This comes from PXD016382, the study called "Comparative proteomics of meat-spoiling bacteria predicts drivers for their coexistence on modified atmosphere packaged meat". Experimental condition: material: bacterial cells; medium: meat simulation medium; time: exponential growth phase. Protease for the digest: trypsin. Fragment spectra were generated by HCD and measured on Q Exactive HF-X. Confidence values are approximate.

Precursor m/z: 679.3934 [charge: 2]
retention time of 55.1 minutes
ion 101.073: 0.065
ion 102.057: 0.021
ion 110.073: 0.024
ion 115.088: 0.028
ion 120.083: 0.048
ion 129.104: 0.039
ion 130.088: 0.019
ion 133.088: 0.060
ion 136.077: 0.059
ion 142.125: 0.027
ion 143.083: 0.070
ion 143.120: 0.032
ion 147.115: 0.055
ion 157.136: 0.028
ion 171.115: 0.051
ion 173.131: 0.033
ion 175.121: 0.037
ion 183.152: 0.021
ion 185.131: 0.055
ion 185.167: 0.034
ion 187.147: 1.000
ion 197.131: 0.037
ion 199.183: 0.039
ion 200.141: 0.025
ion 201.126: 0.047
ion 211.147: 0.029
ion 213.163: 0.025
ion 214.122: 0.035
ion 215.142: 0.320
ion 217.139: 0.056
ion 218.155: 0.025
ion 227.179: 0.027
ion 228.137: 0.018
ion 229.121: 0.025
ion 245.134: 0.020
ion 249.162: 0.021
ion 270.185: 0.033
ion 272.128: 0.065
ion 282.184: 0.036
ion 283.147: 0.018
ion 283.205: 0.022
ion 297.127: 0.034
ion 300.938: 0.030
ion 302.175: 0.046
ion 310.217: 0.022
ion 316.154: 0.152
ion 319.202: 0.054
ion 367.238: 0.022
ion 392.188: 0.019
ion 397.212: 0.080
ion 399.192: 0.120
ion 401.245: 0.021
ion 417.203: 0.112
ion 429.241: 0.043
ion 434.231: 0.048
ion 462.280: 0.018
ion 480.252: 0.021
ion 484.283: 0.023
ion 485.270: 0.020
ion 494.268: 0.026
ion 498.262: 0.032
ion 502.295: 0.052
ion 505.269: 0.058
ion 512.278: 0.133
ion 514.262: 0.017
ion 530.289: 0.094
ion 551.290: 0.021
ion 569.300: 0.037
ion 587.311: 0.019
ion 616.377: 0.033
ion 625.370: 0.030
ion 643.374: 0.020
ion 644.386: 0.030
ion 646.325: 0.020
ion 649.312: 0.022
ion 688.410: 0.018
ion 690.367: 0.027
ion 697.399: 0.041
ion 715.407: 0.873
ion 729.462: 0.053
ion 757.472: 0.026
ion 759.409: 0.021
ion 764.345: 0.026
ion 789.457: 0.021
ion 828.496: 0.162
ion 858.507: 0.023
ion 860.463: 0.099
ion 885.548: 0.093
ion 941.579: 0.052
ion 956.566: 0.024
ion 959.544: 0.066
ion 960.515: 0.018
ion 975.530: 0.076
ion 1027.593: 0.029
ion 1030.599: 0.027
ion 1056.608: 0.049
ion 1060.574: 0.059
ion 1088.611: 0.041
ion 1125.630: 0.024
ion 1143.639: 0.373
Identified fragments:
y1 147.115
y2 218.155
y3 319.202
y4 434.231
y5 505.269
y7 715.407
y8 828.496
y9 941.579
y10 1056.608
y11 1143.639
b2 215.142
b3 302.175
b4 417.203
b5 530.289
b6 643.374
y1-H2O 129.104
y1-NH3 130.088
y2-H2O 200.141
y2-NH3 201.126
y7-H2O 697.399
y11-H2O 1125.630
b2-H2O 197.131
b4-H2O 399.192
b5-H2O 512.278
b6-H2O 625.370
a2 187.147
a5 502.295
LA-CO internal 157.136
IP-CO internal 183.152
LA internal 185.131
LI-CO internal 199.183
IP internal 211.147
LI internal 227.179
DL internal 229.121
PLA internal 282.184
ISD internal 316.154
PLAD internal 397.212
ISDL internal 429.241
PLADT internal 498.262
PLADTA internal 569.300
Proposed sequence: TISDLIPLADTAK
Estimated probability: 0.99
Could also be: none close
Modifications: none; Chemical formula: C60H104N14O21; Theoretical neutral mass: 1356.7500 Da; Precursor mass error: +16.3 ppm; Intensity explained: 69%; Cleavages seen: 10 of 12; Neutral mass: 1356.772 Da
Looks chimeric with: AAEIDADVILMAK (2+), giving b2 143.083, b3 272.128, y4 462.280, y9 975.530, y10 1088.611